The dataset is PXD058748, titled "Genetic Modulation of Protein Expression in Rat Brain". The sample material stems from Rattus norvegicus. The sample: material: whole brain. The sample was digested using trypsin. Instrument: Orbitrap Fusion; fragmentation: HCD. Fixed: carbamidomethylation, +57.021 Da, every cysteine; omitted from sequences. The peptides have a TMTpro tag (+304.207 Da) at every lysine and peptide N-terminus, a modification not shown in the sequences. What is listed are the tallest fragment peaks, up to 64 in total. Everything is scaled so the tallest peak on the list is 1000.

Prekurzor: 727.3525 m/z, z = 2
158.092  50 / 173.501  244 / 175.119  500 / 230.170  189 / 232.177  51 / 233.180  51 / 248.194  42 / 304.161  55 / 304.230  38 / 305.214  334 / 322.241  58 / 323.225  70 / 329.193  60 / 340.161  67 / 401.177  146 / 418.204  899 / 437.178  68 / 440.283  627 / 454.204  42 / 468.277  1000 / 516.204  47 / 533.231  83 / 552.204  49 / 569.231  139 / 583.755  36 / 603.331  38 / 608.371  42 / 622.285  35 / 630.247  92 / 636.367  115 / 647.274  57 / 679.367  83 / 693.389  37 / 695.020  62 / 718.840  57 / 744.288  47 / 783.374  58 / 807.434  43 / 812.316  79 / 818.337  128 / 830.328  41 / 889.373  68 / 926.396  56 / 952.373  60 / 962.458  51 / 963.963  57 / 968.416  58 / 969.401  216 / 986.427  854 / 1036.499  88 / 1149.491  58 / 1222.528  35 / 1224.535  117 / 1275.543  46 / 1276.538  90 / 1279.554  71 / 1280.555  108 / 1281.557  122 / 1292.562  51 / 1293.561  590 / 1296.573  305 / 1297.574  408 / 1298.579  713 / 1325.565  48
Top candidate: YPAGNNDNER
Conf.: 99%
Modified residues: only the fixed ones; Error: -0.9 ppm; Backbone bonds with an ion: 9 of 9; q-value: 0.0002; Protein: Neurexin-1 (Nrxn1, Q63372); Species: Rattus norvegicus
Labelled peaks:
ion	m/z
b(1)	468.277
y(3)	418.204
y(9)	986.427
a(1)	440.283
y(1)	175.119
cleaved tag	305.214
y(9)-NH3	969.401
y(3)-NH3	401.177
int(PAGNND)	569.231
y(7)	818.337
b(3)	636.367
y(5)-NH3	630.247
b(7)	1036.499
y(4)	533.231
y(8)	889.373
int(PAGN)	340.161
y(9)-H2O	968.416
y(5)	647.274
parent-NH3^2+	718.840
y(2)	304.161
y(1)-NH3	158.092
y(6)-NH3	744.288
y(4)-NH3	516.204
b(5)	807.434
a(3)	608.371
int(PAGNN)	454.204
b(4)	693.389